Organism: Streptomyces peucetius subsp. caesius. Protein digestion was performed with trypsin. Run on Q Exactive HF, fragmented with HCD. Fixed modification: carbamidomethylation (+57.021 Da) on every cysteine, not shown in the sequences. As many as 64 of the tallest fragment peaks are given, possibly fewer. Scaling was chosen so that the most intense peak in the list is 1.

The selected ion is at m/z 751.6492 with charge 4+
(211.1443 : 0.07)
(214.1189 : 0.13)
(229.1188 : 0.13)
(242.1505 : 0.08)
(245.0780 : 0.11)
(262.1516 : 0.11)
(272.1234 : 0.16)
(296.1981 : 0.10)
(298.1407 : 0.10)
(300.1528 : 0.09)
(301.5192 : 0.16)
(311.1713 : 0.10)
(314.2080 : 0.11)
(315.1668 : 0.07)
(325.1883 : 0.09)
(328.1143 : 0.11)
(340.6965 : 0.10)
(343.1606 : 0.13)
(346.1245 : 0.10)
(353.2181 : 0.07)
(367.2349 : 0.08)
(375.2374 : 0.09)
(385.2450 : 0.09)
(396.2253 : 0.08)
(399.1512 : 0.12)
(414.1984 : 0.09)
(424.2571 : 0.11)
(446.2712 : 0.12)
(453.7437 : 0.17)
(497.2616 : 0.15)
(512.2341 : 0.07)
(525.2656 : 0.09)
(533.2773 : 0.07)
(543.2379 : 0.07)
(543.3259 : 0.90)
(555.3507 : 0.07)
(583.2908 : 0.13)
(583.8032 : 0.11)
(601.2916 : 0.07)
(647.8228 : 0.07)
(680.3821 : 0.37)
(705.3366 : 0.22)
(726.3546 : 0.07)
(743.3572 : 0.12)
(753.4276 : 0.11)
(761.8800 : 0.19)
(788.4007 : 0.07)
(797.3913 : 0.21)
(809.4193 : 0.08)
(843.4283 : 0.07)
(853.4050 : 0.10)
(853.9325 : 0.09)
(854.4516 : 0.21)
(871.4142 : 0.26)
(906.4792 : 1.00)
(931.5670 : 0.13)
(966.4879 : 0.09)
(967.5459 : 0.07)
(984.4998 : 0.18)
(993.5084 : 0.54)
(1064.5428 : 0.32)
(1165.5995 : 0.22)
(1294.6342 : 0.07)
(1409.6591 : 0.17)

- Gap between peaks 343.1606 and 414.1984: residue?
  A gap of 71.0378 fits alanine (A), residue mass 71.0371.

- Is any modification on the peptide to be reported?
  None.

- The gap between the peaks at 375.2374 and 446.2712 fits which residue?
  The gap amounts to 71.0338; the matching residue is alanine (A) at residue mass 71.0371.

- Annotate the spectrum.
  y2 +SR at 262.1516 | y3 +L at 375.2374 | y4 +A at 446.2712 | y5 +P at 543.3259 | y6 +H at 680.3821 | y6++ at 340.6965 | y7 +E at 809.4193 | y8 +P at 906.4792 | y8++ at 453.7437 | y9 +S at 993.5084 | y9++ at 497.2616 | y10 +A at 1064.5428 | y11 +T at 1165.5995 | y12 +E at 1294.6342 | y12++ at 647.8228 | y13 +D at 1409.6591 | y13++ at 705.3366 | y14++ +I at 761.8800 | y15++ +A at 797.3913 | y16++ +L at 853.9325 | b3 +AAA at 214.1189 | b4 +E at 343.1606 | b5 +A at 414.1984 | b6 +E at 543.2379 | b8 +SL at 743.3572 | b10 +AG at 871.4142 | b11 +I at 984.4998 | y15-H2O++ at 788.4007 | b10-H2O at 853.4050 | b11-H2O at 966.4879 | a4 at 315.1668 | internal ID at 229.1188 | internal LAG at 242.1505 | internal DE at 245.0780 | internal AAE at 272.1234 | internal ILS-H2O at 296.1981 | internal AID at 300.1528 | internal ILS at 314.2080 | internal DET-H2O at 328.1143 | internal DET at 346.1245 | internal SLLA at 385.2450

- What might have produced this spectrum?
    AAAEAESLAGILSLLAIDETASPEHPALSR [firm, 99%]

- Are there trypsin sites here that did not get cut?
  None.